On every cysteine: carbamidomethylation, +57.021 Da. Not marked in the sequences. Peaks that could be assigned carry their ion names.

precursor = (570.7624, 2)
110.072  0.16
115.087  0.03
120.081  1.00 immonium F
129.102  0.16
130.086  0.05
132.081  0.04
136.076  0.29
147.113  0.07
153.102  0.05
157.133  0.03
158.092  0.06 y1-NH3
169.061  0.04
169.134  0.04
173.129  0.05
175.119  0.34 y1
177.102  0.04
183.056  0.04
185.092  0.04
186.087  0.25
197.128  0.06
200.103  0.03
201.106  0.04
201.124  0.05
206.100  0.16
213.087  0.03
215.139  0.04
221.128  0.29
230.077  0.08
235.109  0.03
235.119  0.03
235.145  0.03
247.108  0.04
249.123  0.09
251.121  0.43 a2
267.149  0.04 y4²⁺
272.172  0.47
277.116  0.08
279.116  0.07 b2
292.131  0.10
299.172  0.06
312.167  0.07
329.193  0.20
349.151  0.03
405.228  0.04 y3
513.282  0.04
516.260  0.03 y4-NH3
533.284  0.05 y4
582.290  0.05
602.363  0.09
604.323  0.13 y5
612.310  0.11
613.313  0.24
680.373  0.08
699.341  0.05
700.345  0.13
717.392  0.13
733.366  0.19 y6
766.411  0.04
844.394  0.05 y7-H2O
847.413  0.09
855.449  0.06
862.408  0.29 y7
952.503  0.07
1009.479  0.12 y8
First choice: MFEEAQMVR (99%)
Modifications: none
Matched intensity: 38%
Cleavages seen: 7 of 8
Stretches of unproven order: M7-V8

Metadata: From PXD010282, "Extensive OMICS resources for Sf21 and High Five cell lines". Species listed for the study: Spodoptera frugiperda and Trichoplusia ni. Experimental condition: strain: Sf21; material: cells; extract: tryptic peptides, high pH reversed-phase prefractionated; method: MaxQuant Andromeda peak list, HCD FTMS. The proteins underwent trypsin digestion. Note that fragments of known charge are reported as if singly charged.